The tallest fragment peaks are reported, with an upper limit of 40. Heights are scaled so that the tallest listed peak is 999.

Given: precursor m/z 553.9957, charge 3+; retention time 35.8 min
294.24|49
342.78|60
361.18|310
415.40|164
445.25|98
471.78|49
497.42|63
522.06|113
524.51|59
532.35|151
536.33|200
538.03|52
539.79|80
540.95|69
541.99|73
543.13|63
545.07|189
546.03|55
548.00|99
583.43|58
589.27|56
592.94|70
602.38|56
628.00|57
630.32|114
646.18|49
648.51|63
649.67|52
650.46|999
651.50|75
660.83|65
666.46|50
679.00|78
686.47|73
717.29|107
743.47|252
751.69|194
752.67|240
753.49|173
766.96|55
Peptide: (tmt)-K(tmt)IELELDGER
Probability: 0.99
Alternative assignments: -
Mods: a TMT 6/10/11-plex tag on the N-terminus and a TMT 6/10/11-plex tag on K1
Calculated monoisotopic mass: 1658.9609 Da
Precursor mass error: +2.6 ppm
Intensity explained: 45%
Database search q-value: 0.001
Protein: Diacylglycerol kinase epsilon (Dgke, Q9R1C6)
Location: 423-432
Observed mass: 1658.965 Da
Order not fixed by the main ion series: K1-E3, L4-E5
Identified fragments: 361.18 [y(3)] | 589.27 [y(5)] | 415.40 [b(3)^2] | 536.33 [b(5)^2] | 592.94 [b(6)^2] | 650.46 [b(7)^2] | 679.00 [b(8)^2] | 743.47 [b(9)^2] | 548.00 [precursor-H2O^3]

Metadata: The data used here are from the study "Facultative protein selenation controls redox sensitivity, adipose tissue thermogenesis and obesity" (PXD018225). The sample was prepared from Mus musculus. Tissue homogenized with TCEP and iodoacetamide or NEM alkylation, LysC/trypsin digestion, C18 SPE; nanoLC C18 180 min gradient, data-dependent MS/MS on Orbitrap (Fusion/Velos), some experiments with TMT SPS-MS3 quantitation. Proteins were proteolysed with trypsin. Instrument: LTQ Orbitrap Velos (fragmentation by CID). MS2 resolution: low (0.5 m/z tolerance).